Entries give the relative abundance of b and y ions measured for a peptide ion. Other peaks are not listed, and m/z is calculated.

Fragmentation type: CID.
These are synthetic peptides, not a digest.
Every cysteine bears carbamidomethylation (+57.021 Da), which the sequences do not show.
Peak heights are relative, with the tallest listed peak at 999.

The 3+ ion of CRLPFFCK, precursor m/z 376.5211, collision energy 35
147.113	82	y1
154.075	3	y2²⁺
159.073	24	b2²⁺
215.615	61	b3²⁺
227.610	355	y3²⁺
264.142	414	b4²⁺
301.144	27	y4²⁺
307.143	90	y2
317.139	94	b2
337.676	183	b5²⁺
349.670	410	y5²⁺
406.212	48	y6²⁺
411.210	28	b6²⁺
430.223	890	b3
454.212	999	y3
484.263	44	y7²⁺
491.225	73	b7²⁺
527.276	60	b4
601.280	298	y4
674.344	67	b5
698.333	42	y5
811.417	4	y6
821.413	4	b6

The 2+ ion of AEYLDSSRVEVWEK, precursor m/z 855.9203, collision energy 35
276.155	96	y2
364.150	111	b3
461.717	20	b8²⁺
462.235	440	y3
473.261	5	y7²⁺
477.234	31	b4
511.251	13	b9²⁺
560.293	224	y9²⁺
561.303	415	y4
575.772	29	b10²⁺
592.261	78	b5
617.807	87	y10²⁺
625.307	35	b11²⁺
674.349	140	y11²⁺
679.293	9	b6
690.346	116	y5
718.346	80	b12²⁺
755.880	976	y12²⁺
766.325	27	b7
782.868	173	b13²⁺
789.414	93	y6
820.402	89	y13²⁺
922.427	140	b8
945.515	61	y7
1021.495	168	b9
1032.547	82	y8
1119.579	374	y9
1150.537	774	b10
1234.606	240	y10
1249.606	999	b11
1347.690	58	y11
1435.685	498	b12
1510.754	40	y12
1564.728	386	b13

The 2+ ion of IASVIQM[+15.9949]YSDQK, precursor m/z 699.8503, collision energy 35
272.160	75	b3
275.171	196	y2
371.229	241	b4
390.198	300	y3
394.168	1	y6²⁺
458.197	27	y7²⁺
477.230	450	y4
484.313	194	b5
514.740	175	y8²⁺
564.274	39	y9²⁺
607.790	775	y10²⁺
612.372	137	b6
640.294	433	y5
643.308	148	y11²⁺
759.407	154	b7
787.329	493	y6
915.388	999	y7
922.470	203	b8
1009.502	143	b9
1028.472	888	y8
1124.529	355	b10
1127.540	178	y9
1214.572	294	y10
1252.588	148	b11
1285.609	34	y11

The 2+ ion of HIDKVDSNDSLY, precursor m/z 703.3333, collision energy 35
251.150	149	b2
295.165	47	y2
354.687	7	b6²⁺
366.177	74	b3
382.197	21	y3
398.203	17	b7²⁺
455.225	51	b8²⁺
494.272	82	b4
497.224	28	y4
512.738	299	b9²⁺
556.254	201	b10²⁺
578.262	6	y10²⁺
593.341	118	b5
611.267	23	y5
612.796	999	b11²⁺
634.804	5	y11²⁺
708.367	151	b6
795.400	72	b7
813.326	30	y7
909.442	81	b8
912.395	19	y8
1024.469	179	b9
1040.490	50	y9
1111.501	91	b10
1155.516	357	y10
1224.585	19	b11
1268.600	75	y11

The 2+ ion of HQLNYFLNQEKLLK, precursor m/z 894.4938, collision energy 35
260.197	24	y2
266.125	146	b2
373.281	174	y3
379.209	91	b3
436.764	5	y7²⁺
493.252	124	b4
493.306	124	y8²⁺
501.376	185	y4
515.759	21	b8²⁺
579.788	34	b9²⁺
630.419	81	y5
644.309	54	b10²⁺
648.372	16	y10²⁺
656.315	291	b5
705.393	13	y11²⁺
708.357	50	b11²⁺
758.477	127	y6
761.935	95	y12²⁺
764.899	780	b12²⁺
803.383	299	b6
821.441	999	b13²⁺
825.964	692	y13²⁺
872.520	496	y7
916.468	316	b7
985.604	254	y8
1030.510	188	b8
1132.672	453	y9
1158.569	188	b9
1287.612	293	b10
1295.736	264	y10
1409.779	364	y11
1415.707	161	b11
1522.863	719	y12
1528.791	36	b12
1641.875	25	b13
1650.921	34	y13

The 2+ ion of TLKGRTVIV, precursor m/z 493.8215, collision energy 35
215.139	128	b2
231.170	74	y2
278.682	1	b5²⁺
294.197	1	y5²⁺
322.708	5	y6²⁺
329.206	10	b6²⁺
330.239	2	y3
343.234	11	b3
378.740	168	b7²⁺
386.756	999	y7²⁺
400.255	8	b4
431.286	10	y4
435.282	838	b8²⁺
443.298	165	y8²⁺
556.357	17	b5
587.388	16	y5
644.409	468	y6
657.404	17	b6
756.473	169	b7
772.504	420	y7
869.557	64	b8
885.588	2	y8

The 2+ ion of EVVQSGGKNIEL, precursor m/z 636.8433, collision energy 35
229.118	42	b2
261.145	77	y2
328.187	47	b3
337.198	1	y6²⁺
374.229	14	y3
393.211	5	b8²⁺
409.224	3	y8²⁺
450.233	23	b9²⁺
456.245	67	b4
473.254	27	y9²⁺
488.271	17	y4
506.775	175	b10²⁺
522.788	111	y10²⁺
543.277	66	b5
571.296	999	b11²⁺
600.299	32	b6
616.366	20	y5
657.320	17	b7
673.388	42	y6
730.409	133	y7
785.415	48	b8
817.441	185	y8
899.458	70	b9
945.500	74	y9
1012.542	375	b10
1044.568	45	y10
1141.585	43	b11
1143.637	3	y11

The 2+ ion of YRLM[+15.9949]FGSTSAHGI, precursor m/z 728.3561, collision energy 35
320.172	31	b2
326.182	236	y3
365.180	187	y8²⁺
397.219	57	y4
433.256	78	b3
436.210	42	b7²⁺
438.714	9	y9²⁺
484.251	90	y5
486.734	18	b8²⁺
512.232	40	y10²⁺
530.250	74	b9²⁺
565.769	39	b10²⁺
580.291	119	b4
585.299	65	y6
634.298	999	b11²⁺
662.809	823	b12²⁺
672.331	227	y7
784.381	29	b6
871.413	72	b7
876.421	59	y9
972.461	95	b8
1023.456	27	y10
1059.493	87	b9
1130.530	836	b10
1136.541	49	y11
1267.589	13	b11
1292.642	2	y12